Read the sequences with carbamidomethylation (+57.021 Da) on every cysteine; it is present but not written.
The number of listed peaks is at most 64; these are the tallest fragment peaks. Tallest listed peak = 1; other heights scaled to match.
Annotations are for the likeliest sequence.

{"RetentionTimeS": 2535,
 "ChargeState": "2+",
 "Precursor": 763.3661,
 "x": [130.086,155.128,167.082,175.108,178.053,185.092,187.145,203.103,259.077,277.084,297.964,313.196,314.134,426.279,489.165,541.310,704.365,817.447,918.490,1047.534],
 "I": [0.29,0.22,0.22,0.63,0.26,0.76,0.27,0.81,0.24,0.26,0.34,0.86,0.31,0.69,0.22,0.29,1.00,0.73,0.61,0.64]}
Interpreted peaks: 155.128 -> y1 +K[Label:13C(6)15N(2)], 313.196 -> y3 +GT, 426.279 -> y4 +L, 541.310 -> y5 +D, 704.365 -> y6 +Y, 817.447 -> y7 +I, 918.490 -> y8 +T, 1047.534 -> y9 +E, 203.103 -> b2 +TT, 185.092 -> b2-H2O, 314.134 -> b3-H2O, 175.108 -> a2, 259.077 -> EM[Oxidation]-H2O internal, 277.084 -> EM[Oxidation] internal
Best candidate: TTEM[Oxidation]ETIYDLGTK[Label:13C(6)15N(2)] (firm)
Modifications: oxidation on M4 and a heavy SILAC label on K13; Elemental formula: C58[13C]6H104N12[15N]2O26S; Calculated mass: 1524.7109 Da; Mass error: +4.4 ppm; Bond coverage: 9 of 12; From protein: RuvB-like 2 (RUVBL2, Q9Y230); Precursor neutral mass: 1524.718 Da; Stretches of unproven order: E3-M4, G11-T12

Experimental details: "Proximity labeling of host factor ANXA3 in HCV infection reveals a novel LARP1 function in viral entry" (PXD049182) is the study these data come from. Sample details: organism: Homo sapiens; hepatitis C virus; strain: Huh7.5; material: cell lysate streptavidin pull-down; extract: biotinylated proteins, streptavidin enrichment, in-gel trypsin digest. Digestion enzyme: trypsin. The instrument was Q Exactive, and the fragmentation method was HCD.